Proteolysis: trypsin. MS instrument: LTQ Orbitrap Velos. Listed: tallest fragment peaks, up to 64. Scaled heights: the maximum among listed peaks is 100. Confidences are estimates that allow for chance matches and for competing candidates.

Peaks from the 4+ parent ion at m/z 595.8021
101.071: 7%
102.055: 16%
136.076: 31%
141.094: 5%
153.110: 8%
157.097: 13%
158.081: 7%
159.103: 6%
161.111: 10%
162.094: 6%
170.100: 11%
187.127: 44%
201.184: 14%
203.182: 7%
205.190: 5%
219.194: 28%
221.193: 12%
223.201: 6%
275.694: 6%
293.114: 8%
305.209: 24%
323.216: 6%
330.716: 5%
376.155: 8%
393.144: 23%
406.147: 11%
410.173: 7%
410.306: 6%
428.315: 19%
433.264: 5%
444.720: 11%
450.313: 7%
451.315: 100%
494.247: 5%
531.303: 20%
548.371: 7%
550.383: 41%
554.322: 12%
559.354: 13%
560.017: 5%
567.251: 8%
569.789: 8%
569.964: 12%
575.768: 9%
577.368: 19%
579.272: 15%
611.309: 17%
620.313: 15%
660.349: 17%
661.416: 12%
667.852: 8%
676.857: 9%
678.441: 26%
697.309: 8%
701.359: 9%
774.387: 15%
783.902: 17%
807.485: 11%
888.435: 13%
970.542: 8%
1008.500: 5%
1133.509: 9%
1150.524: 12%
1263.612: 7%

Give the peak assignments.
451.32 = y1+ +K(+304.21); 550.38 = y2+ +V; 275.69 = y2++; 678.44 = y3+ +Q; 807.49 = y4+ +E; 970.54 = y5+ +Y; 531.30 = b2+ +(+304.21)-PE; 660.35 = b3+ +E; 774.39 = b4+ +N; 888.44 = b5+ +N; 1150.52 = b7+ +FD; 1263.61 = b8+ +L; 661.42 = y3-NH3+; 1133.51 = b7-NH3+; 101.07 = immonium Q; 102.06 = immonium E; 136.08 = immonium Y; 305.21 = cleaved tag

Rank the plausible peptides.
(+304.21)-PEENNFDLM(+15.99)YEQVK(+304.21) [very strong]

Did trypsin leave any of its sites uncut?
None present.

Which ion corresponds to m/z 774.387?
Peak m/z 774.387 -> b4+: the first 4 residues (PEEN), charge 1+.

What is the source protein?
Phosphoribulokinase (Prk, B5Y5F0), residues 123 to 136.

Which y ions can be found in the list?
y1, y2, y3, y4 and y5.